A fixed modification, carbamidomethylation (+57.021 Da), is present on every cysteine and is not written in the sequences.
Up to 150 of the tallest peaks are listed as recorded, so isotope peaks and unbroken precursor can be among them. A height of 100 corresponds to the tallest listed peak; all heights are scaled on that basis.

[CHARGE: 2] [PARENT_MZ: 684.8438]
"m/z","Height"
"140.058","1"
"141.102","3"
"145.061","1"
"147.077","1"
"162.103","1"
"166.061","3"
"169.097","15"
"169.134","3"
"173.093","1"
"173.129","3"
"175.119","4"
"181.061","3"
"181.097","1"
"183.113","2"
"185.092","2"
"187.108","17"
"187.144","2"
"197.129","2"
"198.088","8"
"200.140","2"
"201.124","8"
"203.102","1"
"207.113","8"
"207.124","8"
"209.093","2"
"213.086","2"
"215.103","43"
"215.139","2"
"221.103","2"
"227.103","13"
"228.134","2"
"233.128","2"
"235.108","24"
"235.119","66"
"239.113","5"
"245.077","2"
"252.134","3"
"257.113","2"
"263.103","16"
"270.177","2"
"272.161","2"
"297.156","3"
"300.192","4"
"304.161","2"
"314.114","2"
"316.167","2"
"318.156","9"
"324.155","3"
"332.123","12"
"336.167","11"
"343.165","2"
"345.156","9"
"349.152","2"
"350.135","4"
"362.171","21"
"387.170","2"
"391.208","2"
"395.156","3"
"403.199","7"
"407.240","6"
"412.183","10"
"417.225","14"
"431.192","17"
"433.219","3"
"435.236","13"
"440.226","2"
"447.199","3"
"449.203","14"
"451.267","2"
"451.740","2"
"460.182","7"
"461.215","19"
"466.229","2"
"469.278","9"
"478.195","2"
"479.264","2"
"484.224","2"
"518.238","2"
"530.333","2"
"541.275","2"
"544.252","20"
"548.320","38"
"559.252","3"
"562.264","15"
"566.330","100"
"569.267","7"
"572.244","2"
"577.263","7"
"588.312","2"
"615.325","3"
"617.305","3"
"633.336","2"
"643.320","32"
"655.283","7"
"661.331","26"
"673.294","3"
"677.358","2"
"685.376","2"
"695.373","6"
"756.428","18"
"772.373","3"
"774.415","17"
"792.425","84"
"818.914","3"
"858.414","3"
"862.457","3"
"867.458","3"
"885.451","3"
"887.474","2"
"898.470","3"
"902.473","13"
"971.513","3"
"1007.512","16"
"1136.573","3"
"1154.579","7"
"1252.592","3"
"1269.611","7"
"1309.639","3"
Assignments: 469.278 [y4], 566.330 [y5 +P], 695.373 [y6 +E], 792.425 [y7 +P], 1007.512 [y9 +SQ], 1154.579 [y10 +F], 1269.611 [y11 +D], 215.103 [b2 +VD], 362.171 [b3 +F], 449.203 [b4 +S], 577.263 [b5 +Q], 451.267 [y4-H2O], 548.320 [y5-H2O], 677.358 [y6-H2O], 774.415 [y7-H2O], 902.473 [y8-H2O], 451.740 [y8-H2O++], 1136.573 [y10-H2O], 1252.592 [y11-NH3], 431.192 [b4-H2O], 559.252 [b5-H2O], 187.108 [a2], 173.129 [int. TV-CO], 183.113 [int. TV-H2O], 201.124 [int. TV], 207.113 [int. FS-CO], 207.124 [int. PH-CO], 209.093 [int. PE-H2O], 221.103 [int. HT-H2O], 227.103 [int. PE], 235.108 [int. FS], 235.119 [int. PH], 239.113 [int. HT], 263.103 [int. DF], 318.156 [int. PHT-H2O], 324.155 [int. PEP], 332.123 [int. DFS-H2O], 336.167 [int. PHT], 350.135 [int. DFS], 435.236 [int. PHTV], 461.215 [int. PEPH], 478.195 [int. DFSQ], 562.264 [int. PEPHT], 661.331 [int. PEPHTV]
Peptide call: VDFSQPEPHTVL - near certain
Modified residues: none
Elemental formula: C62H93N15O20
Theoretical neutral mass: 1367.6721 Da
Mass error: +0.7 ppm
Matched intensity: 70%
Bond coverage: 8 of 11
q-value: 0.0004
Order taken from the database: H9-L12

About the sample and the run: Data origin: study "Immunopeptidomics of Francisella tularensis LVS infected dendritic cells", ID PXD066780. Enzyme: none (no digestion step). Instrument: Q Exactive.